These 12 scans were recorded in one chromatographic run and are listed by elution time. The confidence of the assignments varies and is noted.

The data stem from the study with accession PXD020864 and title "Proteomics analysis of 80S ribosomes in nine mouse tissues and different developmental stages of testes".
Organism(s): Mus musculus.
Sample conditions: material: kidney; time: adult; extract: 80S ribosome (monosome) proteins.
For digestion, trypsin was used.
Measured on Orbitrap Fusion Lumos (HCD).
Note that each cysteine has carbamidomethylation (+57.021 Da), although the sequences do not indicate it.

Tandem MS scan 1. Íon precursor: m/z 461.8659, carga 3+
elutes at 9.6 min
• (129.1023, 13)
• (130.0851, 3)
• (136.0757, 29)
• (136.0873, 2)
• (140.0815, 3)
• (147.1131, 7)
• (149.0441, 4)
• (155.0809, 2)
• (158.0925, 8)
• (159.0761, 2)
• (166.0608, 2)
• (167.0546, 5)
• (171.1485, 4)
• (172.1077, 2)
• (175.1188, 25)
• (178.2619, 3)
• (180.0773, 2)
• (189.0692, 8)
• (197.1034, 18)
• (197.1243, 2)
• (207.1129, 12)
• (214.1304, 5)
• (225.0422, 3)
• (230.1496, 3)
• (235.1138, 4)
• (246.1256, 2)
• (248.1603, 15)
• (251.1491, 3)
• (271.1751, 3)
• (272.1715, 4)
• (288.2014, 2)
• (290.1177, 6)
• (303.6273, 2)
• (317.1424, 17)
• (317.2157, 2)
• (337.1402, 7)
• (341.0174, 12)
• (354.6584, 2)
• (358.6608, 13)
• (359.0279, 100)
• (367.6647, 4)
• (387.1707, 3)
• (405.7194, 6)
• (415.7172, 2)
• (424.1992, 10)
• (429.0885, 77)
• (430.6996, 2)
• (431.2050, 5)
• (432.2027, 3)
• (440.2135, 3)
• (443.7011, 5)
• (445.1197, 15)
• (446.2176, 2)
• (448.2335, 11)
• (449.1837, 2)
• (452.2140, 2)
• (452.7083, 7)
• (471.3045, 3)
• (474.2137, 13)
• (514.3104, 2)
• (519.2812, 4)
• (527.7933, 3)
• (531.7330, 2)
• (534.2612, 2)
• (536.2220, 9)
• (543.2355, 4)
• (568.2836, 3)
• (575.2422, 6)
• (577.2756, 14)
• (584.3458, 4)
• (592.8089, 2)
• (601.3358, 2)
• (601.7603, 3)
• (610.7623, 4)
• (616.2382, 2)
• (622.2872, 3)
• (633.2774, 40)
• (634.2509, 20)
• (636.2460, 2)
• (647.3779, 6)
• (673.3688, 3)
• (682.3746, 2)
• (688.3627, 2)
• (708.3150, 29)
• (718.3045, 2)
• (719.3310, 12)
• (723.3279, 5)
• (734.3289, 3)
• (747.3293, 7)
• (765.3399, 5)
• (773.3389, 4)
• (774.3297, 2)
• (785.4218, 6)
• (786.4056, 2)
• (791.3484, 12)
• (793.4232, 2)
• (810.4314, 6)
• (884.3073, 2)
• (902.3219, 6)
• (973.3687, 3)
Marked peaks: 136.0757: imm(Y), 248.1603: y2, 129.1023: y1-H2O, 474.2137: y8^2+, 207.1129: a2, 147.1131: y1, 575.2422: y10^2+, 723.3279: y6, 610.7623: y11^2+, 130.0851: y1-NH3, 622.2872: y5, 601.7603: y11-H2O^2+, 230.1496: y2-H2O, 430.6996: y7^2+, 531.7330: y9^2+
Best candidate: YASDSHTCVDTK
Chance of being right: 90%
Cleavages seen: 9 of 11

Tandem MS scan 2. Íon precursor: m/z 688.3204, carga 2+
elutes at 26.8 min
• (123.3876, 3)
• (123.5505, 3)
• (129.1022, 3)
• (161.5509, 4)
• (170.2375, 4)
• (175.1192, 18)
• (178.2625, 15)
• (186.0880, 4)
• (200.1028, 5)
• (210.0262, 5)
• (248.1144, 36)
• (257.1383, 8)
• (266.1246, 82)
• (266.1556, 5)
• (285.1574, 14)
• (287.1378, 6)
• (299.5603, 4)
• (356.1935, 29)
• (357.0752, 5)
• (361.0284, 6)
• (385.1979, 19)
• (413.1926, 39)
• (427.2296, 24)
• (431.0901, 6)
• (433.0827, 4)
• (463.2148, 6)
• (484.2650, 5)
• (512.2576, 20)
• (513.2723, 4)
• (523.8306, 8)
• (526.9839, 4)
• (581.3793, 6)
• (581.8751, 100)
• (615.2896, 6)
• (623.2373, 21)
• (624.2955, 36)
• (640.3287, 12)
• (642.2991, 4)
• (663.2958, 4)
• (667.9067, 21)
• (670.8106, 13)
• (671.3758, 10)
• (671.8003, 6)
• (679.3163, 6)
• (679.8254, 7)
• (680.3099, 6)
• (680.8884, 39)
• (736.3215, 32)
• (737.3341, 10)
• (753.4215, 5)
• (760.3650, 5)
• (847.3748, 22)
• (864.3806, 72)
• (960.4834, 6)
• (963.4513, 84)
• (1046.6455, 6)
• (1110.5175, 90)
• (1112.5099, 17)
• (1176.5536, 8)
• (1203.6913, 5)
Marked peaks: 1110.5175: y8, 963.4513: y7, 266.1246: b3, 864.3806: y6, 413.1926: b4, 624.2955: y9^2+, 248.1144: b3-H2O, 736.3215: y5, 623.2373: y4, 512.2576: b5, 385.1979: a4, 175.1192: y1, 679.3163: p-H2O^2+, 484.2650: a5
Best candidate: GAHFVQLCCQR
Chance of being right: 99%
Cleavages seen: 7 of 10

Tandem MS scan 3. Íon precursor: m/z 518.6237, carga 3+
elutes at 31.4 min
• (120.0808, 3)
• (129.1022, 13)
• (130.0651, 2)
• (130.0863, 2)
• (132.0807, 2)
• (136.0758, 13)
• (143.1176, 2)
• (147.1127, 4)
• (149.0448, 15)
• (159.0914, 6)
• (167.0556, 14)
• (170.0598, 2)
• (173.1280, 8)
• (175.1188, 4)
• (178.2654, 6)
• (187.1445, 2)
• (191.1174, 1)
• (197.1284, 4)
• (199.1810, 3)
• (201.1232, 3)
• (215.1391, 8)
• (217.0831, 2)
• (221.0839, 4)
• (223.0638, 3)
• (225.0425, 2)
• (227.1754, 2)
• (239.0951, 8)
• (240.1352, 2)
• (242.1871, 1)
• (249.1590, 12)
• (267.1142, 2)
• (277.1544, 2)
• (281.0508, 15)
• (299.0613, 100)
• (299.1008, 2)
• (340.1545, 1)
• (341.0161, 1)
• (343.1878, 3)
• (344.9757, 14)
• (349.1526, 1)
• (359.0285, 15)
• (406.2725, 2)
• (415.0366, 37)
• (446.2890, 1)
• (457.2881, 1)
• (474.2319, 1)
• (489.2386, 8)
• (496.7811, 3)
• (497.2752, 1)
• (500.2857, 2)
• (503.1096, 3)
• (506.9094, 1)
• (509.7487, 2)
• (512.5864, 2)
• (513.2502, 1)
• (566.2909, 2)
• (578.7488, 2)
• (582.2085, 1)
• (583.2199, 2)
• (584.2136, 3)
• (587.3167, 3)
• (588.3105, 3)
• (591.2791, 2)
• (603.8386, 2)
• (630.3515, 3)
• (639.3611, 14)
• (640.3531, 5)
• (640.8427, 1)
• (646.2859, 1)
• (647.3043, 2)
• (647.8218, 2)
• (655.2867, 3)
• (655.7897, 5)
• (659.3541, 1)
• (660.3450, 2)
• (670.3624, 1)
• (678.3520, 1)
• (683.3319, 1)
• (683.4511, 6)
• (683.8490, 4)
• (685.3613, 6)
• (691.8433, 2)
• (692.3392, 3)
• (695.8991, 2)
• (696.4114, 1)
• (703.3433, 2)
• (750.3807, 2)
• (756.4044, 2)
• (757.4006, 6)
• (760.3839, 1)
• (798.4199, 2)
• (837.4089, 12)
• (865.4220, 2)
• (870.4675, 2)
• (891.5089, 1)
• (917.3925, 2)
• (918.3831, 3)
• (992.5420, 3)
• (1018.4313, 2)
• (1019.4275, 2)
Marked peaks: 639.3611: y11^2+, 136.0758: imm(Y), 129.1022: y1-H2O, 249.1590: a2, 147.1127: y1, 630.3515: y11-H2O^2+, 992.5420: y8, 496.7811: y8^2+, 603.8386: y10^2+, 130.0863: y1-NH3, 695.8991: y12^2+, 277.1544: b2, 509.7487: b9-NH3^2+, 891.5089: y7, 760.3839: b7-H2O
Best candidate: YIATITDKEMLKK
Chance of being right: 90%
Cleavages seen: 6 of 12

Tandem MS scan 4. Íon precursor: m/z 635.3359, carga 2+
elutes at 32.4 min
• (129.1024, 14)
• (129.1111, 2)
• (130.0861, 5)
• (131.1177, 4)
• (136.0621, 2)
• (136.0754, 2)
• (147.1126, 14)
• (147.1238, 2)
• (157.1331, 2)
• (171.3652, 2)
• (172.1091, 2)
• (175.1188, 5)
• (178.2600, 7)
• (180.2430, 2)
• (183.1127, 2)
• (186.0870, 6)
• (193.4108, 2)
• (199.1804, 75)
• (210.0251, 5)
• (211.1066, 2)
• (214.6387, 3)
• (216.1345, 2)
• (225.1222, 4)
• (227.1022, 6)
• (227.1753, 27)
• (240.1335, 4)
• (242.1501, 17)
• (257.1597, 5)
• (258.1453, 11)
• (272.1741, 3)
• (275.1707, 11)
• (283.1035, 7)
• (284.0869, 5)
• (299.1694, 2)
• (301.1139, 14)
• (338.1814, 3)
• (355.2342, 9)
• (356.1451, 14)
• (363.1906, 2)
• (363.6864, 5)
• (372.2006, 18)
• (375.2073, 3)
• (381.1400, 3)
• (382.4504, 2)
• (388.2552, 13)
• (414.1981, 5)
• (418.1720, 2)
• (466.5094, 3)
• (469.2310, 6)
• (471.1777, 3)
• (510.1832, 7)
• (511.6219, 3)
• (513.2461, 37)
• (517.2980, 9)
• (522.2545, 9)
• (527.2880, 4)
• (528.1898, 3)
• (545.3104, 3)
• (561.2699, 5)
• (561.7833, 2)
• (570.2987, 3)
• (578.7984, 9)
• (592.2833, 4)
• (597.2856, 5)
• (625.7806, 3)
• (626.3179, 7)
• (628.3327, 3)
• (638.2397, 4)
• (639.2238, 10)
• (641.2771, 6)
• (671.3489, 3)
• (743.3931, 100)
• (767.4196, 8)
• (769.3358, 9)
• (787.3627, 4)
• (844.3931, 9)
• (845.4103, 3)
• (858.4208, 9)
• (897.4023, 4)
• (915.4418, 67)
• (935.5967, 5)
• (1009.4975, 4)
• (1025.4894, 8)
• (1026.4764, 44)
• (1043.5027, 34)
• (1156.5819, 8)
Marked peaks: 743.3931: y6, 199.1804: a2, 915.4418: y8, 1026.4764: y9-NH3, 513.2461: y9-H2O^2+, 1043.5027: y9, 227.1753: b2, 372.2006: y6^2+, 242.1501: LQ internal, 147.1126: y1, 129.1024: y1-H2O, 301.1139: QGD internal, 356.1451: PEE internal, 388.2552: y3, 258.1453: y2-NH3, 275.1707: y2, 355.2342: b3, 578.7984: y10^2+, 517.2980: y4, 858.4208: y7, 522.2545: y9^2+, 1025.4894: y9-H2O, 1156.5819: y10, 186.0870: QG internal, 227.1022: PE internal, 469.2310: PEEI internal, 414.1981: LQGD internal, 597.2856: PEEIQ internal, 257.1597: y2-H2O, 130.0861: y1-NH3, 363.6864: y6-NH3^2+, 527.2880: b5, 628.3327: y5-H2O, 299.1694: LQG internal
Best candidate: ILQGDPEEIQK
Chance of being right: 99%
Cleavages seen: 9 of 10

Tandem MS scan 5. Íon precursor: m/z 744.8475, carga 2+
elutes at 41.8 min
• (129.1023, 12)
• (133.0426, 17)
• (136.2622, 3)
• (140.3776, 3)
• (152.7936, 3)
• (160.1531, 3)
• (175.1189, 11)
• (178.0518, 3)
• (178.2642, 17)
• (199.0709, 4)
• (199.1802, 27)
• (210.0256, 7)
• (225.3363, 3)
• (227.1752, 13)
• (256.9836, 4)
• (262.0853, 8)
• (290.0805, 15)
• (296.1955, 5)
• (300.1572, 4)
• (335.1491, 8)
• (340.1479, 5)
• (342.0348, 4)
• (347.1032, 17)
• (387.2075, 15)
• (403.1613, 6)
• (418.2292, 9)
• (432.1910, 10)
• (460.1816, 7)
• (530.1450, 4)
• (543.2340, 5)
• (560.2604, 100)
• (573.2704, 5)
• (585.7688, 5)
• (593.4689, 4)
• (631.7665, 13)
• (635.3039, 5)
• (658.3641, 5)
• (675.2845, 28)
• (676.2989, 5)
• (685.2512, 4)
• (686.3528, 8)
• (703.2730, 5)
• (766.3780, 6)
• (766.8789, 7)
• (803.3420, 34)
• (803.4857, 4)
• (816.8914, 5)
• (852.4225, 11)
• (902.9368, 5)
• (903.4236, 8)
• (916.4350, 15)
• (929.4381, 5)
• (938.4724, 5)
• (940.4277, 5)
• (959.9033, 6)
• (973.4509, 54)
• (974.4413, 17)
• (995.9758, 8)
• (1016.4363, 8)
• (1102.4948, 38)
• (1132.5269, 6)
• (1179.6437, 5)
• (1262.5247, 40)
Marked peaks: 560.2604: y4, 973.4509: y8, 1262.5247: y10, 1102.4948: y9, 803.3420: y6, 675.2845: y5, 199.1802: a2, 347.1032: CEG internal, 133.0426: imm(C(cam)), 387.2075: b3, 290.0805: CE internal, 916.4350: y7, 227.1752: b2, 631.7665: y10^2+, 175.1189: y1, 262.0853: CE-CO internal, 335.1491: y2, 686.3528: b6, 403.1613: LCE internal, 929.4381: b8, 573.2704: b5, 543.2340: y4-NH3, 300.1572: EGL internal
Best candidate: LLCEGLQDPQCR
Chance of being right: 99%
Cleavages seen: 9 of 11

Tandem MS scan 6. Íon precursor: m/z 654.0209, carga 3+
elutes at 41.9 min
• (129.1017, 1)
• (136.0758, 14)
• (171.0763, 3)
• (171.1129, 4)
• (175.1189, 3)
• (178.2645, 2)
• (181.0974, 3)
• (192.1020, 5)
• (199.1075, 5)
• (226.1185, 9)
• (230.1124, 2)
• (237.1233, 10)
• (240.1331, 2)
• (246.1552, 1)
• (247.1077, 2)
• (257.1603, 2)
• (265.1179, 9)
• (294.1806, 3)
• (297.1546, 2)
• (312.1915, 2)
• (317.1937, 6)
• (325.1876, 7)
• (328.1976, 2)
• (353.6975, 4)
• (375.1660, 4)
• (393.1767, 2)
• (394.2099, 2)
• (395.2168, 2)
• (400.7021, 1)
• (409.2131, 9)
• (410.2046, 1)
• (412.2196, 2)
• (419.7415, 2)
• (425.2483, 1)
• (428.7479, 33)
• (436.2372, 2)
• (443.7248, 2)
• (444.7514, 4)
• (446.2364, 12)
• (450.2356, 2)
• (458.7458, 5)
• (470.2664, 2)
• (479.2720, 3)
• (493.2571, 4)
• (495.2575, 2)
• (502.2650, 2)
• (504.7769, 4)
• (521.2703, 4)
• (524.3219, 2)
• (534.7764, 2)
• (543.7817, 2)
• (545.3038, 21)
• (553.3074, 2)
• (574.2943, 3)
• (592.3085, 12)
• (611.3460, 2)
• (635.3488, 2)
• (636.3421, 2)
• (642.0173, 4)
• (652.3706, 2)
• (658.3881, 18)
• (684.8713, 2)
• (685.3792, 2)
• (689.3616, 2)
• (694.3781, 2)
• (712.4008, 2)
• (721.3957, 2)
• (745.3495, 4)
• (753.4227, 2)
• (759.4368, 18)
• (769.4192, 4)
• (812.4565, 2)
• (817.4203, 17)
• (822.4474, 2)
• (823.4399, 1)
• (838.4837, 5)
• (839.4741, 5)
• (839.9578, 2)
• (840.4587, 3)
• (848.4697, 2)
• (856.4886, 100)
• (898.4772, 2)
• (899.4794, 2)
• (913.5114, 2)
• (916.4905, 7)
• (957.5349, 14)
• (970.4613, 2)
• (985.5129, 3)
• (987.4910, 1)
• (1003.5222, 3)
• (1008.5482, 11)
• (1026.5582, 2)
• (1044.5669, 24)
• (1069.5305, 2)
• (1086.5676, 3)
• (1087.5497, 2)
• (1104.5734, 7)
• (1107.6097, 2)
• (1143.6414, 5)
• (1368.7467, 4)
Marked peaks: 856.4886: y8, 428.7479: y8^2+, 1044.5669: y10, 545.3038: y5, 658.3881: y6, 759.4368: y7, 817.4203: b7, 136.0758: imm(Y), 957.5349: y9, 592.3085: b5, 446.2364: y4, 237.1233: a2, 265.1179: b2, 226.1185: PQ internal, 409.2131: b7^2+, 916.4905: b8, 325.1876: PQV internal, 1104.5734: b10, 317.1937: y3, 458.7458: b8^2+, 199.1075: TP internal, 1143.6414: y11, 838.4837: y8-H2O, 171.1129: TP-CO internal, 521.2703: b4, 375.1660: b3-H2O, 493.2571: b9-H2O^2+, 1368.7467: y13, 479.2720: y9^2+, 175.1189: y1, 1003.5222: b9, 574.2943: b5-H2O, 181.0974: TP-H2O internal, 1086.5676: b10-H2O, 294.1806: PTL-H2O internal, 985.5129: b9-H2O, 840.4587: y16-NH3^2+ isotope, 1026.5582: y10-H2O, 543.7817: b10-H2O^2+, 247.1077: b2-H2O, 470.2664: y9-H2O^2+, 839.9578: y16-NH3^2+, 450.2356: b8-NH3^2+, 328.1976: QKA internal, 257.1603: QK internal, 393.1767: b3, 1087.5497: b10-NH3, 689.3616: b6, 312.1915: PTL internal, 848.4697: y16^2+, 685.3792: y13^2+ isotope, 297.1546: APQ internal, 898.4772: b8-H2O, 684.8713: y13^2+, 502.2650: b9^2+, 419.7415: y8-H2O^2+, 412.2196: PQVS internal, 230.1124: TQ internal, 400.7021: b7-NH3^2+, 246.1552: y2, 425.2483: QKAP internal
Best candidate: YTQKAPQVSTPTLVEAAR
Chance of being right: 99%
Cleavages seen: 16 of 17

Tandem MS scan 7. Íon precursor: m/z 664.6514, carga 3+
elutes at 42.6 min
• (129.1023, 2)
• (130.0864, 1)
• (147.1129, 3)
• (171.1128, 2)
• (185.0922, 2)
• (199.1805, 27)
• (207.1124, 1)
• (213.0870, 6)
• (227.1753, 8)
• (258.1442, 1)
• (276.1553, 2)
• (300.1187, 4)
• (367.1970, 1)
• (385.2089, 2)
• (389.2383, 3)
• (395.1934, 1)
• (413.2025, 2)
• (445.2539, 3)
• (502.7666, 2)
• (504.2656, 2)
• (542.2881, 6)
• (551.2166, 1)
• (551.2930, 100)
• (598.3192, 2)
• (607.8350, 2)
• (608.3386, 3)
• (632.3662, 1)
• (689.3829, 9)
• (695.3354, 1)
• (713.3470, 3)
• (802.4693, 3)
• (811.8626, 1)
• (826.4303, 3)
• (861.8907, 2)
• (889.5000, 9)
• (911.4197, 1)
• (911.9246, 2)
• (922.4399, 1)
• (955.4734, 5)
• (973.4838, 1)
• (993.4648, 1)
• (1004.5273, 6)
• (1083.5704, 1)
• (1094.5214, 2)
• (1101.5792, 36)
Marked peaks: 861.8907: y16^2+, 171.1128: b2, 911.9246: y17^2+ isotope, 911.4197: y17^2+
Best candidate: VAVTGGTHGNEMCGVYLAR
Chance of being right: 60%
Probable co-eluting peptide: LIPDSIGKDIEK (2+), giving 147.1129: y1, 227.1753: b2, 276.1553: y2, 389.2383: y3, 504.2656: y4, 689.3829: y6, 802.4693: y7, 889.5000: y8, 1004.5273: y9, 1101.5792: y10

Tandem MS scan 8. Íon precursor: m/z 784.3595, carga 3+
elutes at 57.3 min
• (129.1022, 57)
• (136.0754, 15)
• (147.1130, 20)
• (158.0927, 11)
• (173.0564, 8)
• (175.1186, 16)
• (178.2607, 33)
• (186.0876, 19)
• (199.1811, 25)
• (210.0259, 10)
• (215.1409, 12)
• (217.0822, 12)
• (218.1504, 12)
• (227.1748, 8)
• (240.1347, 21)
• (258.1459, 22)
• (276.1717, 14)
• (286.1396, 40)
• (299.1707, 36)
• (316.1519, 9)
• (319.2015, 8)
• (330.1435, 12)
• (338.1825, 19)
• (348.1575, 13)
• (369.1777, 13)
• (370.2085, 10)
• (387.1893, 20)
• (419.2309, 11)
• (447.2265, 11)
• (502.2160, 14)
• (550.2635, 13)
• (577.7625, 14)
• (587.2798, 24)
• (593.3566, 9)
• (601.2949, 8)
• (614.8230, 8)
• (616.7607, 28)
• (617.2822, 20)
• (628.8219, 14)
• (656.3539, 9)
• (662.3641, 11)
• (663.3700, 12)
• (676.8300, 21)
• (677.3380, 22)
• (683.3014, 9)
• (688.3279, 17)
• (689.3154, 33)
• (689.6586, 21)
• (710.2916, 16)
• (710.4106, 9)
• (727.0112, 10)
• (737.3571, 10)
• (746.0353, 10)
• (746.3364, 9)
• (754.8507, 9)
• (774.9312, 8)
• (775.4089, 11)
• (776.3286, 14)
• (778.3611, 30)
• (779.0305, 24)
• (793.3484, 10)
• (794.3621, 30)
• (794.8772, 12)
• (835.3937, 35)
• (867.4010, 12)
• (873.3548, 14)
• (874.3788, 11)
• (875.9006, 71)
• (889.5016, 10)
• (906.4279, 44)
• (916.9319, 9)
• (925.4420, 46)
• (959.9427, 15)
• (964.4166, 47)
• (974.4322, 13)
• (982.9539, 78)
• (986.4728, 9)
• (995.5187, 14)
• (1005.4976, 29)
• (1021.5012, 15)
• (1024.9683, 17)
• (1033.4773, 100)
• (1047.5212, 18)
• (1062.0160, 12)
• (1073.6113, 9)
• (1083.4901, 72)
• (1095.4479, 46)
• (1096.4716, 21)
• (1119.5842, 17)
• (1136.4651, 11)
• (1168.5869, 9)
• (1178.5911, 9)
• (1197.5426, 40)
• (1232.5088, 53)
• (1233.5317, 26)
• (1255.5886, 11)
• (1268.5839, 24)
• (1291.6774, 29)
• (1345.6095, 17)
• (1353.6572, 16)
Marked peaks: 1033.4773: y18^2+, 982.9539: y17^2+, 875.9006: y15^2+, 129.1022: y1-H2O, 1232.5088: y11, 964.4166: y9, 925.4420: y16^2+, 1095.4479: y10, 286.1396: b3, 794.3621: y14^2+, 778.3611: p-H2O^3+, 616.7607: y11^2+, 258.1459: a3, 387.1893: b4, 147.1130: y1, 1024.9683: y18-NH3^2+, 1345.6095: y12, 1119.5842: b10, 136.0754: imm(Y), 959.9427: b17^2+, 628.8219: b11^2+, 502.2160: b5, 776.3286: y7-NH3, 369.1777: b4-H2O, 974.4322: y17-NH3^2+, 867.4010: y15-NH3^2+, 215.1409: LT internal, 218.1504: y2, 217.0822: TD internal, 793.3484: y7, 737.3571: y13^2+, 727.0112: y19^3+, 746.3364: b7-H2O, 316.1519: TDV internal, 916.9319: y16-NH3^2+, 173.0564: b2, 319.2015: y3
Best candidate: DGLTDVYNKIHMGNCAENTAK
Chance of being right: 99%
Cleavages seen: 16 of 20
Probable co-eluting peptide: NALANPLYCPDYR (2+), giving 175.1186: y1, 186.0876: b2, 299.1707: b3, 338.1825: y2, 370.2085: b4, 550.2635: y4, 710.2916: y5, 873.3548: y6, 1083.4901: y8, 1197.5426: y9, 1268.5839: y10

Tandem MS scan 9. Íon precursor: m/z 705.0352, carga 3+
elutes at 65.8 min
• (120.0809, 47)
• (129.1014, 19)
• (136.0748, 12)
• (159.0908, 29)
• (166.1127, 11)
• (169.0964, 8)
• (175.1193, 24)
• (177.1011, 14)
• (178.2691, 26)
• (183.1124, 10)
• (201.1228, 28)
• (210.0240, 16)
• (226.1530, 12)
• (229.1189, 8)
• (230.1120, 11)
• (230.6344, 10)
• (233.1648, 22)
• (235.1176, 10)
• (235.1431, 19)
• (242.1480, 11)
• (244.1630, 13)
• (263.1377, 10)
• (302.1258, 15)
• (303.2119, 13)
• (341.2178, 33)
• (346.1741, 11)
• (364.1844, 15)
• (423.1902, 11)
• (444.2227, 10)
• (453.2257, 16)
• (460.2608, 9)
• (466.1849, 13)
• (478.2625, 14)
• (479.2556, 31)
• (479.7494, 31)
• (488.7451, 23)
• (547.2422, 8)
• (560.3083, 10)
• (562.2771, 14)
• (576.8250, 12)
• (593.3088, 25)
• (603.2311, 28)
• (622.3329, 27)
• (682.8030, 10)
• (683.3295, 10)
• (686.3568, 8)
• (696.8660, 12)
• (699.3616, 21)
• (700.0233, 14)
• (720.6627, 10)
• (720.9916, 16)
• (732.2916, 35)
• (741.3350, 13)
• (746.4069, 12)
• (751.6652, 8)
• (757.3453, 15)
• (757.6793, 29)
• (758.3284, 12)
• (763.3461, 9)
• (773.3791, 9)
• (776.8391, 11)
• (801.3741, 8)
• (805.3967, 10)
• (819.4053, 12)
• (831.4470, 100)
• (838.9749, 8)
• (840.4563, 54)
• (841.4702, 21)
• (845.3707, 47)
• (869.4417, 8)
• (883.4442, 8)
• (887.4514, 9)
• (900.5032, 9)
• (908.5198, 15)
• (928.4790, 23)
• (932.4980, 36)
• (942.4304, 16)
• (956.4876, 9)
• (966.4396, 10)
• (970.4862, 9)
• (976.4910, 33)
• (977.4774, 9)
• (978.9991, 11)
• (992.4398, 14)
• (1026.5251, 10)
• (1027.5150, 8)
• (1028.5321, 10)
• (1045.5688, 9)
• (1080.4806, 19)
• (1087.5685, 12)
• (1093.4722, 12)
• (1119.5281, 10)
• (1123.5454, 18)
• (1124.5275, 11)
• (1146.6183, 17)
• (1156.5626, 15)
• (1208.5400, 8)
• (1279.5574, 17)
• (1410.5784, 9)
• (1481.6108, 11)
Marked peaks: 479.2556: y8^2+, 201.1228: b3^2+, 593.3088: y10^2+, 175.1193: y1, 928.4790: b8, 699.3616: p-NH3^3+, 1156.5626: b10, 978.9991: y17^2+, 166.1127: y2^2+, 230.6344: y3^2+, 683.3295: b6-NH3, 773.3791: y6, 460.2608: y3, 970.4862: y17-NH3^2+, 869.4417: y7-NH3, 883.4442: b16-NH3^2+, 686.3568: y5
Best candidate: RMLAMPLDLDALSPEERR
Chance of being right: 99%
Cleavages seen: 9 of 17

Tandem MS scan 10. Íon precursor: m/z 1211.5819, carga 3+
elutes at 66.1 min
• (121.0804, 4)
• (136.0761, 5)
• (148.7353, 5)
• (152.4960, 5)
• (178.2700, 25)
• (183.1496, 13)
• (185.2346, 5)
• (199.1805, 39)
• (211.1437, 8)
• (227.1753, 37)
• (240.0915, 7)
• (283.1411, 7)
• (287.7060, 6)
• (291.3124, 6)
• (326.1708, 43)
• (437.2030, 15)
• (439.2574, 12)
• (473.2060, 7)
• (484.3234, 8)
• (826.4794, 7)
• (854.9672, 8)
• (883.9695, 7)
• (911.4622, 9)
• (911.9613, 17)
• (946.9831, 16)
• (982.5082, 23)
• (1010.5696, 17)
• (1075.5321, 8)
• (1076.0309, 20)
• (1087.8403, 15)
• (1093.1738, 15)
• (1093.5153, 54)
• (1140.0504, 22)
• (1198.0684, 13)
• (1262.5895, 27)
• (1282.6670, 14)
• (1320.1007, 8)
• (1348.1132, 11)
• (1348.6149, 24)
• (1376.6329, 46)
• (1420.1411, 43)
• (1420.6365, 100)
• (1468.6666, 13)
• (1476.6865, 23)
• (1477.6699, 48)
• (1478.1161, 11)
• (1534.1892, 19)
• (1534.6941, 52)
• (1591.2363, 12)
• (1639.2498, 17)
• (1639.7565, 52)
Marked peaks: 1420.6365: y30^2+ isotope, 1093.5153: y34^3+ isotope, 1534.6941: y32^2+ isotope, 1639.7565: y34^2+ isotope, 1376.6329: y29^2+, 1420.1411: y30^2+, 326.1708: PLD internal, 199.1805: a2, 227.1753: b2, 1348.6149: y28^2+ isotope, 1476.6865: y31^2+, 982.5082: y21^2+, 1140.0504: y24^2+, 1076.0309: y23^2+ isotope, 1534.1892: y32^2+, 1010.5696: y10, 911.9613: y19^2+ isotope, 1639.2498: y34^2+, 946.9831: y20^2+, 1093.1738: y34^3+, 1282.6670: y13, 439.2574: PLDL internal, 1348.1132: y28^2+, 911.4622: y19^2+, 1075.5321: y23^2+, 484.3234: y4, 283.1411: AGGP internal, 826.4794: y8
Best candidate: LLEPLDLSGGDEDEGEAAGGPRGDNASPSPSGTPLVR
Chance of being right: 90%
Cleavages seen: 16 of 36

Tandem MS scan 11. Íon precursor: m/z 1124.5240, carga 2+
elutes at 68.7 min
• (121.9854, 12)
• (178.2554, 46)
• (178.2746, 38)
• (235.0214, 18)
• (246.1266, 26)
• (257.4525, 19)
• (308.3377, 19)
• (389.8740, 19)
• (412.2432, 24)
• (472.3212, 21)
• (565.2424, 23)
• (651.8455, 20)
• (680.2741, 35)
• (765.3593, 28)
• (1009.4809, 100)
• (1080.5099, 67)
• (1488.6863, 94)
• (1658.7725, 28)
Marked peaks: 1009.4809: y8, 1488.6863: y13, 1080.5099: y9, 765.3593: y6, 246.1266: a2, 565.2424: y4
Best candidate: CLTQSGISGTYAPFSLETCR
Chance of being right: 90%
Cleavages seen: 5 of 19

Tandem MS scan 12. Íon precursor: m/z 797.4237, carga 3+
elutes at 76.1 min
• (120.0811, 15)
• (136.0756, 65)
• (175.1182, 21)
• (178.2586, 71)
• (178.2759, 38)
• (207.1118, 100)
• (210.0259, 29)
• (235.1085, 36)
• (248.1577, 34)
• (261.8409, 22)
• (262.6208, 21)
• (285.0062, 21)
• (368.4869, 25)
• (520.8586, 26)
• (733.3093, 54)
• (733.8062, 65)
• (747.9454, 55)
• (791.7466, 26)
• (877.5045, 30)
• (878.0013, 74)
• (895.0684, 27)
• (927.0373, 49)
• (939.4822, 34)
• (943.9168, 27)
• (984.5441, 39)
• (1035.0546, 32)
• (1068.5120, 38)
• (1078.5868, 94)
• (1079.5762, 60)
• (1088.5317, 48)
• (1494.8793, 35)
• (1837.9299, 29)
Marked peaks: 207.1118: a2, 1078.5868: y19^2+, 136.0756: imm(Y), 747.9454: y13^2+, 927.0373: y16^2+, 984.5441: y17^2+, 235.1085: b2, 1494.8793: y13, 248.1577: y2, 1035.0546: y18^2+, 877.5045: y15^2+, 791.7466: p-NH3^3+
Best candidate: AYSTDVCVPISRLPEILVETK
Chance of being right: 90%
Cleavages seen: 7 of 20